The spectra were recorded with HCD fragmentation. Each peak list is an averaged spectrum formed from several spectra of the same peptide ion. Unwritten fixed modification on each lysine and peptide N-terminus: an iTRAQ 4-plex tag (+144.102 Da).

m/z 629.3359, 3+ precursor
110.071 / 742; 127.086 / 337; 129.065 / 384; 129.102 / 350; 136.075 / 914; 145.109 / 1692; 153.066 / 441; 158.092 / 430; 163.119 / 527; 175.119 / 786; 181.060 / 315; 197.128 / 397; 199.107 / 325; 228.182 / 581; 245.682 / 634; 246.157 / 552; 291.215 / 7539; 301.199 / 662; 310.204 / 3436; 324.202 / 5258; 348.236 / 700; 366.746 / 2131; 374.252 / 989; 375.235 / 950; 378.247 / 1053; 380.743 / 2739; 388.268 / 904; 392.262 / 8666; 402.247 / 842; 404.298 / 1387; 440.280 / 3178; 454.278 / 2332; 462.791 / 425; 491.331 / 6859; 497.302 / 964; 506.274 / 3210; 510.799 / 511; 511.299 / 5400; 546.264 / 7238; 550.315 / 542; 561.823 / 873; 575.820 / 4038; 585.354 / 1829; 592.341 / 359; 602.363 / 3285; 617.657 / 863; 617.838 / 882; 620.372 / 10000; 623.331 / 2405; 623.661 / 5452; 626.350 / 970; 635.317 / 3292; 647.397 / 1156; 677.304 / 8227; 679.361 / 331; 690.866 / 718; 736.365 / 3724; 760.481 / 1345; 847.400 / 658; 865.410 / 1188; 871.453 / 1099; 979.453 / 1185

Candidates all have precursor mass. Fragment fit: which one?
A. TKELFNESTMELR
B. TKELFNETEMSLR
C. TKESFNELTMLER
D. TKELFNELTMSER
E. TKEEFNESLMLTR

Select B (TKELFNETEMSLR). b and y ions matched: 12 for A, 17 for B, 4 for C, 12 for D and 4 for E.

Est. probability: 99%
Assigned peaks:
  175.119 y1
  375.235 y3
  506.274 y4
  635.317 y5
  736.365 y6
  865.410 y7
  979.453 y8
  246.157 b1
  647.397 b3
  324.202 b3^2+
  760.481 b4
  380.743 b4^2+
  454.278 b5^2+
  511.299 b6^2+
  575.820 b7^2+
  626.350 b8^2+
  690.866 b9^2+
  158.092 y1-NH3
  847.400 y7-H2O
  623.331 parent-H2O^3+
  623.661 parent-NH3^3+
  145.109 whole tag